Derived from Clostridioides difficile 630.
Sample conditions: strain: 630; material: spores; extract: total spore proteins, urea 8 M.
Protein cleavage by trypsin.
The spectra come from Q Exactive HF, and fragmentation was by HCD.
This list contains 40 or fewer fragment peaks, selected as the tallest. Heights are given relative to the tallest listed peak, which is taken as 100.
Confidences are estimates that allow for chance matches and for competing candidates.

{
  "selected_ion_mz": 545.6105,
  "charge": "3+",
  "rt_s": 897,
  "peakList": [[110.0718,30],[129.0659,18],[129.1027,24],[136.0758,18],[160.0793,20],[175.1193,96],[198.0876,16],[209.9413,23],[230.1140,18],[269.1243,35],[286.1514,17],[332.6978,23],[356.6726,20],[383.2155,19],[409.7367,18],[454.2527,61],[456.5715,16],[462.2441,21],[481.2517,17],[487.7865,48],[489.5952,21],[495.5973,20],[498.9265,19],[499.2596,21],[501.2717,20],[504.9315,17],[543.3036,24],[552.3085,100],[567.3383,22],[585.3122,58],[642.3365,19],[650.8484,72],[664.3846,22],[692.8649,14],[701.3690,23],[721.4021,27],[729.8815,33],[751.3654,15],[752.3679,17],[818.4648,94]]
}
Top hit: (cam)-AGTNMERPGPLAAHR
Estimated probability: 70%
Labelled peaks:
  175.1193 y1
  383.2155 y3
  454.2527 y4
  567.3383 y5
  664.3846 y6
  332.6978 y6++
  818.4648 y8
  409.7367 y8++
  487.7865 y9++
  552.3085 y10++
  129.0659 b1
  543.3036 y10-H2O++
  269.1243 b3-H2O
  286.1514 internal-ER
  110.0718 H immonium